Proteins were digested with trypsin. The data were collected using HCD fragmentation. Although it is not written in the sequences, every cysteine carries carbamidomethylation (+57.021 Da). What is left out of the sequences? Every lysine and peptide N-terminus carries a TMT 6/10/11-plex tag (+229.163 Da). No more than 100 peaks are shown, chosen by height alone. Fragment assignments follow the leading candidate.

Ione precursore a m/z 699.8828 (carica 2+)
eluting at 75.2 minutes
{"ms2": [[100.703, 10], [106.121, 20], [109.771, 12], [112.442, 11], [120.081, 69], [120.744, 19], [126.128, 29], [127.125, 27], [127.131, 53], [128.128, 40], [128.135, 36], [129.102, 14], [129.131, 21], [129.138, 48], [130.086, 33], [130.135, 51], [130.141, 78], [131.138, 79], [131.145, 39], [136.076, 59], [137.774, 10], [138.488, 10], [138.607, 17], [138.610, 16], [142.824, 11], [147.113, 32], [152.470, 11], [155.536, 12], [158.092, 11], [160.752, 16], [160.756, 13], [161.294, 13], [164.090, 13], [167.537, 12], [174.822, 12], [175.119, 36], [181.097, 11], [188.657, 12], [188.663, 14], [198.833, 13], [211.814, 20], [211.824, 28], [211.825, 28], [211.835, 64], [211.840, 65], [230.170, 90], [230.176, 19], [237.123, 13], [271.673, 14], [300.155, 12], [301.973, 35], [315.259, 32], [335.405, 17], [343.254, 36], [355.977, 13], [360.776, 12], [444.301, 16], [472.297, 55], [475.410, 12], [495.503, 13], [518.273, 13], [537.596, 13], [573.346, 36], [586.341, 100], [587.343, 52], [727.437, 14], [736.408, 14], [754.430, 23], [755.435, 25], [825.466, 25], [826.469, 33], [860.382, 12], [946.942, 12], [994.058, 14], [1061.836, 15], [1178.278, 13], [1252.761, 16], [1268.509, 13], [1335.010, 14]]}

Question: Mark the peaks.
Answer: 120.081 [immonium F]; 126.128 [reporter]; 127.125 [reporter]; 127.131 [reporter]; 128.128 [reporter]; 128.135 [reporter]; 129.131 [reporter]; 129.138 [reporter]; 130.135 [reporter]; 130.141 [reporter]; 131.138 [reporter]; 131.145 [reporter]; 136.076 [immonium Y]; 158.092 [y1-NH3]; 175.119 [y1]; 230.170 [intact tag]; 315.259 [a1]; 343.254 [b1]; 444.301 [a2]; 472.297 [b2]; 518.273 [y4-NH3]; 573.346 [b3]; 736.408 [b4]

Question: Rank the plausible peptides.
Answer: LETYQNFVR
P(correct): 95%
Close rivals: none in contention

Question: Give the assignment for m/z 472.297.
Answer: The m/z 472.297 peak is b2, meaning the first 2 residues (LE), charge 1+.